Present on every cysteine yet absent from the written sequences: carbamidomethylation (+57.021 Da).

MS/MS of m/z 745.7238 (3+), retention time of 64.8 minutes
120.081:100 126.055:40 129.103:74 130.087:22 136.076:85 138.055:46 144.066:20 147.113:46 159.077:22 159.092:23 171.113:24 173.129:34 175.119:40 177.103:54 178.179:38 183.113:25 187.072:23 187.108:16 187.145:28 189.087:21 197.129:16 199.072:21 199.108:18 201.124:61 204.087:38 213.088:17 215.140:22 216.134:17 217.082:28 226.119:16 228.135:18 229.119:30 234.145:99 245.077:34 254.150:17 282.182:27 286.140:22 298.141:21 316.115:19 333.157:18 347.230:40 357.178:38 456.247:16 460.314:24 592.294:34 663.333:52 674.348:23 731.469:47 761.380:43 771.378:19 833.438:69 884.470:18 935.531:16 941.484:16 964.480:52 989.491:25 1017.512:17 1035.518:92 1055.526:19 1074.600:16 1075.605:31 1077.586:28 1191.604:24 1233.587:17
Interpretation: GFQLTHSLGGGTGSGM(ox)GTLLISK [tentative, 50%] / GFQLTHSLGGGTGSGM(ox)GTLLLSK [tentative, 50%]
Leucine and isoleucine cannot be told apart here.
Precursor neutral mass: 2234.150 Da
Matched peaks for the leading candidate: 120.08 is immonium F; 129.10 is y1-H2O; 130.09 is y1-NH3; 147.11 is y1; 177.10 is a2; 216.13 is y2-H2O; 228.14 is LGG internal; 234.15 is y2; 333.16 is b3; 347.23 is y3; 460.31 is y4; 731.47 is y7; 771.38 is b7; 884.47 is b8; 935.53 is y9; 941.48 is b9; 1055.53 is b11

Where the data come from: The sample: organism: Mus musculus; material: brain; treatment: sialidase. The proteins underwent trypsin digestion. The measurements used Orbitrap Fusion Lumos as the mass spectrometer and HCD for fragmentation.